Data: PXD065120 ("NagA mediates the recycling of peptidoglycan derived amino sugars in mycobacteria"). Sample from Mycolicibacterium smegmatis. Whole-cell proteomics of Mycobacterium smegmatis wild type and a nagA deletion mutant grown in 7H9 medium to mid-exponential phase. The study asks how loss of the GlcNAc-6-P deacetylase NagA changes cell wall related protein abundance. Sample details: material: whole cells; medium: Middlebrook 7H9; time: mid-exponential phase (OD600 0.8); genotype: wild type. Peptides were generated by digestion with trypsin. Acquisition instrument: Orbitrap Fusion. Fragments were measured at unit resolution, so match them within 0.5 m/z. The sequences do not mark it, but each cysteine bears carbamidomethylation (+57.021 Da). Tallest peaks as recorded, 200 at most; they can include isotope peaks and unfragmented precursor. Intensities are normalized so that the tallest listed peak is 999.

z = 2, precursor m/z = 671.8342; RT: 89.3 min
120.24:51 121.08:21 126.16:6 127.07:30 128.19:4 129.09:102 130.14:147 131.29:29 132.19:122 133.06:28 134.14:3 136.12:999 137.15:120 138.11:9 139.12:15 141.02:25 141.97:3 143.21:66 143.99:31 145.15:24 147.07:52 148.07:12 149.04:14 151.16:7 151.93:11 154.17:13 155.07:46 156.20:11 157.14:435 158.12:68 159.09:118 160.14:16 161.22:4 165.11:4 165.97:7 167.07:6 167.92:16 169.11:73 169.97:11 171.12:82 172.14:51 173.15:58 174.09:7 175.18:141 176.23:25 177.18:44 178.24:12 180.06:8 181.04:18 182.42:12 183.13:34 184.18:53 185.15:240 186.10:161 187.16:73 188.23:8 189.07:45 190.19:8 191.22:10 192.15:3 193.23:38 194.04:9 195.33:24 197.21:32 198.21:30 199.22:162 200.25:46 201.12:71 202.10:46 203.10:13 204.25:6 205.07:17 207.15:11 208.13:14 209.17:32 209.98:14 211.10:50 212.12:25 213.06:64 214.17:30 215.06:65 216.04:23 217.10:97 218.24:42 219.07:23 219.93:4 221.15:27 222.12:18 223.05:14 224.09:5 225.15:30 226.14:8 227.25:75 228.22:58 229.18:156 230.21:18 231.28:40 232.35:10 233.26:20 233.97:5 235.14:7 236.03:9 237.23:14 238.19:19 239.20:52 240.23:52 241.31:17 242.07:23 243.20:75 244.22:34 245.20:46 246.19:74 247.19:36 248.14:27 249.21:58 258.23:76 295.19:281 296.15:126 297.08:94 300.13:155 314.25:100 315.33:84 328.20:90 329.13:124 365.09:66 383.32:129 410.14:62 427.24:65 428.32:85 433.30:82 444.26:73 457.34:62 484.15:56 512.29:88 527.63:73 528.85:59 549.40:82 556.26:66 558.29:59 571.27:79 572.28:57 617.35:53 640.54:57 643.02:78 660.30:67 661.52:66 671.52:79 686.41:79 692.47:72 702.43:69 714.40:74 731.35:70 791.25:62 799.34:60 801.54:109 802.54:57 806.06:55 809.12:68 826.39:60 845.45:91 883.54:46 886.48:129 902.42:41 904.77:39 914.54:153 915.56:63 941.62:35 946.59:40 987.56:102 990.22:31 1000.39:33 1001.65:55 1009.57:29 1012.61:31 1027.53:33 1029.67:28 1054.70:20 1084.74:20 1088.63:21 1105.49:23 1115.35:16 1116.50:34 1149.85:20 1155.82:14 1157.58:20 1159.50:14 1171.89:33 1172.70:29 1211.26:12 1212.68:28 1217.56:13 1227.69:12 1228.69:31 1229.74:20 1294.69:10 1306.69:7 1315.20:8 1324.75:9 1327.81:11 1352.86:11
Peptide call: NAGASAGAVNFHAR
Conf.: good
Mods: none | Elemental formula: C56H87N21O18 | Monoisotopic mass: 1341.6538 Da | Mass error: +0.0 ppm | Backbone bonds with an ion: 6 of 13 | Residues the ladder does not order: A2-G3, S5-F11
Peak identities:
m/z 175.18: y1
m/z 246.19: y2
m/z 383.32: y3
m/z 1029.67: y10
m/z 1228.69: y13
m/z 243.20: b3
m/z 314.25: b4
m/z 549.40: b12^2
m/z 157.14: y1-H2O
m/z 229.18: y2-NH3
m/z 1012.61: y10-NH3
m/z 169.11: b2-NH3
m/z 225.15: b3-H2O
m/z 444.26: a6
m/z 512.29: b7-NH3 or y4-H2O
m/z 120.24: Imm-F
m/z 1229.74: y13 iso1